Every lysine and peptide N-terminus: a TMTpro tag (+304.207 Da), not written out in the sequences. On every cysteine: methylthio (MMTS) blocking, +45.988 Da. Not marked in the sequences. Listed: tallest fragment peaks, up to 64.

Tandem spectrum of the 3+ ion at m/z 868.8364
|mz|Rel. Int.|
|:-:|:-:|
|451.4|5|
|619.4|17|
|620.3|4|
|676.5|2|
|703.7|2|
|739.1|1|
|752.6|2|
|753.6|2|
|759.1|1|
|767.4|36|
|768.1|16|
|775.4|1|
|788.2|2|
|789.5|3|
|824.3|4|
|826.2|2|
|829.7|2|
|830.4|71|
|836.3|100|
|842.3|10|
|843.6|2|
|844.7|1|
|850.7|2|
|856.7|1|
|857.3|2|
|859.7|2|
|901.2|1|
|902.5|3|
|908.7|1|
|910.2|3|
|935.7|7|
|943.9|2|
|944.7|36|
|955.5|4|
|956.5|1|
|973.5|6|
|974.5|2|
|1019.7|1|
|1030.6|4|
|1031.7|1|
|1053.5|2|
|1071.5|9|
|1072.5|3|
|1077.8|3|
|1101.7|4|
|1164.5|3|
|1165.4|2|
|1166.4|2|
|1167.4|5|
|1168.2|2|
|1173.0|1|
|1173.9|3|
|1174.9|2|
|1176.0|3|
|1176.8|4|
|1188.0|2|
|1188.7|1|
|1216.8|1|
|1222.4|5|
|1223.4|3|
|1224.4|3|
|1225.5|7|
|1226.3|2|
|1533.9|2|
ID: SLGNILQAKPTSS[Phospho]PAK [high, 90%]; else SLGNILQAKPTS[Phospho]SPAK [very low, 5%]
The site of the modification is ambiguous.
Modified residues: phosphorylation on S13
Formula: C94[13C]21H198N23[15N]6O35P
Calculated monoisotopic mass: 2603.4869 Da
Precursor error: +0.2 ppm
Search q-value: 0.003
Protein match: Treacle protein (TCOF1, Q13428)
Residues: 571-586
Taxon: Homo sapiens
Measured neutral mass: 2603.487 Da
Order not shown by the fragments: S1-I5, P10-S12, P14-A15
Peak labels, assuming the first: 451.4 -> y1 +K; 619.4 -> y3 +PA; 1071.5 -> y7; 752.6 -> y8^2 +K; 789.5 -> b5; 902.5 -> b6 +L; 1030.6 -> b7 +Q; 1101.7 -> b8 +A; 1533.9 -> b9 +K; 767.4 -> b9^2; 910.2 -> b12^2 +PTS; 1077.8 -> b15^2 +S[Phospho]PA; 775.4 -> y5-H3PO4; 973.5 -> y7-H3PO4; 944.7 -> b13-H3PO4^2; 836.3 -> p-H3PO4^3; 620.3 -> y3 isotope; 1031.7 -> b7 isotope; 1072.5 -> y7 isotope

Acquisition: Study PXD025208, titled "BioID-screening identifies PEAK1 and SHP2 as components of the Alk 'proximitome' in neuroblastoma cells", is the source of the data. Sampled organism(s): Homo sapiens. Recorded for this sample: strain: neuroblastoma cell line expressing inducible ALK-BirA*; material: cells; extract: streptavidin pull-down of biotinylated proteins. Proteolysis was carried out with trypsin. Mass spectrometer: Orbitrap Fusion Lumos. Fragmentation method: CID. The fragment scans are low resolution (about ±0.5 m/z).